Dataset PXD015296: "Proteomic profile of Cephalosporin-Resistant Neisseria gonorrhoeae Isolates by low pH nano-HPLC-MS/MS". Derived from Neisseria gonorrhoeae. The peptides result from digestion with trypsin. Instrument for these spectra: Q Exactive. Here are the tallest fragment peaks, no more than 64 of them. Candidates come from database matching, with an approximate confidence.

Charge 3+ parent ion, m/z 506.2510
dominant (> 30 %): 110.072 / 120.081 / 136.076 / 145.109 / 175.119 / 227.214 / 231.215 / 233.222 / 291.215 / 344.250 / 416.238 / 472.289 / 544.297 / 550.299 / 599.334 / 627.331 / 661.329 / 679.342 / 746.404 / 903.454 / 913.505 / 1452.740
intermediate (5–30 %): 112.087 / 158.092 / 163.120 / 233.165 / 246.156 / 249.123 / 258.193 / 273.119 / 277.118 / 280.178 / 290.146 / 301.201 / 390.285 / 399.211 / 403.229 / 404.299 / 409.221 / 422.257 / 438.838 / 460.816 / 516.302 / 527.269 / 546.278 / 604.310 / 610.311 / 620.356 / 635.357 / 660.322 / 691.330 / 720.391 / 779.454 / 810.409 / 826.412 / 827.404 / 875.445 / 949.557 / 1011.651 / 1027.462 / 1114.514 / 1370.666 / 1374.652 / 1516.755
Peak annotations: 112.087 (imm(R-NH3)); 120.081 (imm(F)); 145.109 (cleaved tag); 158.092 (y1-NH3); 175.119 (y1); 273.119 (y2-NH3); 290.146 (y2); 399.211 (b2-NH3); 403.229 (y3); 416.238 (b2); 516.302 (a3); 527.269 (b3-NH3); 544.297 (b3); 550.299 (y4); 627.331 (b4-CH4SO); 661.329 (y5-H2O); 679.342 (y5); 691.330 (b4); 826.412 (y6); 1114.514 (b7)
Best candidate: [+144.1021]-RDQM[+15.9949]FEFLDR (near certain, 99%)
PTMs: an iTRAQ 4-plex tag on the N-terminus and oxidation on M4
Formula: C63[13C]3H101N18[15N]O20S
Error: +3.3 ppm
Matched intensity: 40%
Bonds covered: 8 of 9
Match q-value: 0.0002
Protein match: Large ribosomal subunit protein uL5 (rplE, Q5F5T9)
Neutral mass: 1515.731 Da